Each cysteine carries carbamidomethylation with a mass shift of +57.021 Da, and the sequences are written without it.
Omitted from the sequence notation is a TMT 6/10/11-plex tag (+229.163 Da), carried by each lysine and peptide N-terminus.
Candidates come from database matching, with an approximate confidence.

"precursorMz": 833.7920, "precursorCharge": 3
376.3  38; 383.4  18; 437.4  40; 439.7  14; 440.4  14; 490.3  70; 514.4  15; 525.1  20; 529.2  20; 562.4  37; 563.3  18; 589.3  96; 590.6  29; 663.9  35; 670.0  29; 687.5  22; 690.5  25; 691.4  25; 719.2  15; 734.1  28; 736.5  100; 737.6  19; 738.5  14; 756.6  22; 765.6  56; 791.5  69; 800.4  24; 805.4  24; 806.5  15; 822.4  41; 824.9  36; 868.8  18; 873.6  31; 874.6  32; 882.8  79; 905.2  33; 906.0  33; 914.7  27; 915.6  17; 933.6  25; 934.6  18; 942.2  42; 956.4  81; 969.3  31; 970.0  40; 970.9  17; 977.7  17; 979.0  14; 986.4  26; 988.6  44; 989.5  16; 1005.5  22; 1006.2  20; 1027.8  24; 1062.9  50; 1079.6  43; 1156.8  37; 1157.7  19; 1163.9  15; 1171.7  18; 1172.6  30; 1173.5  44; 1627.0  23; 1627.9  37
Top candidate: IGETGLNLEQNLDHFVNK
Certainty: 99%
PTMs: only the fixed ones; Elemental formula: C105[13C]8H181N27[15N]2O34; Monoisotopic mass: 2498.3535 Da; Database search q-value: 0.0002; Protein match: Nuclear cap-binding protein subunit 1 (PAPYR_10227, A0ABQ8U6I2); Protein positions: 12-29; Neutral mass: 2498.354 Da
Matched peaks: 376.3: y(1), 437.4: y(5)²⁺, 490.3: y(2), 514.4: b(8)²⁺, 589.3: y(3), 687.5: b(5), 736.5: y(4), 737.6: y(4)+i, 756.6: b(12)²⁺, 800.4: b(6), 873.6: y(5), 882.8: b(14)²⁺, 914.7: b(7), 915.6: b(7)+i, 956.4: b(15)²⁺, 986.4: y(15)²⁺, 988.6: y(6), 989.5: y(6)+i, 1005.5: b(16)²⁺, 1027.8: b(8), 1062.9: b(17)²⁺, 1156.8: b(9), 1157.7: b(9)+i, 1627.0: b(13)

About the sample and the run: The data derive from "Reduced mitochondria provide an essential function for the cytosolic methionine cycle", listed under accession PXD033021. The sample was prepared from Paratrimastix pyriformis. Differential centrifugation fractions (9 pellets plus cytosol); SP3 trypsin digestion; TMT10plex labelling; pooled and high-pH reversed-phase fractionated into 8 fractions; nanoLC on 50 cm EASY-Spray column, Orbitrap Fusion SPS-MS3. Sample conditions: material: cells; tmt channels: differential centrifugation subcellular fractions (LOPIT). The protease used was trypsin. Fragment spectra were generated by CID and measured on Orbitrap Fusion. Fragment masses are of low resolution, good to about 0.5 m/z.